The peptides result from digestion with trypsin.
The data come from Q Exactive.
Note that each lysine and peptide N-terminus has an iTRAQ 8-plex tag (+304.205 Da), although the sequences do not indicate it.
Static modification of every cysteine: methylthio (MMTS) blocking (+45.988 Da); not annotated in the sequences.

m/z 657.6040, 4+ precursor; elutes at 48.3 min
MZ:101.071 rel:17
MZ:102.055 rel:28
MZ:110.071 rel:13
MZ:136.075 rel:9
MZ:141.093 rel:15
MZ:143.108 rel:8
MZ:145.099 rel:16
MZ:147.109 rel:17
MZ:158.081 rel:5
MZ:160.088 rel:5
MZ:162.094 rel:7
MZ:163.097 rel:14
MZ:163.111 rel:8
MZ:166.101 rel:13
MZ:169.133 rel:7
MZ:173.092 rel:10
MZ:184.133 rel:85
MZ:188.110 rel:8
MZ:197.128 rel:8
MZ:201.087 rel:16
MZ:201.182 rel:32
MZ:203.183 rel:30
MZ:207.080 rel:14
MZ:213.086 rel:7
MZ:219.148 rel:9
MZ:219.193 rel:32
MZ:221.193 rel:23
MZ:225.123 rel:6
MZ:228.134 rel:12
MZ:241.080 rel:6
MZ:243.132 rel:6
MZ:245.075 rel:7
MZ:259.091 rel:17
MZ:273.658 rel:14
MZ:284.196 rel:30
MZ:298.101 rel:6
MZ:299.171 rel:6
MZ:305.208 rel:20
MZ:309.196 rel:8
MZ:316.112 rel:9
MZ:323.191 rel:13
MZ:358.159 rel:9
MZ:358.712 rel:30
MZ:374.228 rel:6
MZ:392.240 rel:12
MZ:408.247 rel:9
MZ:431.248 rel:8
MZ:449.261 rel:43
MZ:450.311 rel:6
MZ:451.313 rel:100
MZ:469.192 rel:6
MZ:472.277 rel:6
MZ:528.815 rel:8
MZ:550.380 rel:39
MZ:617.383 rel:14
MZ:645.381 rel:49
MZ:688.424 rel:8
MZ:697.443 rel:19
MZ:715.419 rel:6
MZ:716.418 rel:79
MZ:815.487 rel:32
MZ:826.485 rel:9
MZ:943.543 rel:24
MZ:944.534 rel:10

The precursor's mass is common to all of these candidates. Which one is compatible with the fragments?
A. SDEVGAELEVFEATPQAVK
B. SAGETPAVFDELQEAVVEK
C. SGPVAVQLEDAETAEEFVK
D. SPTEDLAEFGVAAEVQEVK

C, namely SGPVAVQLEDAETAEEFVK.

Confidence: 0.99
Fragment matches: 101.071 [Q immonium]; 102.055 [E immonium]; 298.101 [int(EDA-18)]; 299.171 [int(AVQ)]; 305.208 [cleaved tag]; 316.112 [int(EDA)]; 358.159 [int(LED)]; 392.240 [b1]; 431.248 [b2-18]; 449.261 [b2]; 451.313 [y1]; 550.380 [y2]; 617.383 [a4]; 645.381 [b4]; 688.424 [a5]; 697.443 [y3]; 716.418 [b5]; 815.487 [b6]; 826.485 [y4]; 943.543 [b7]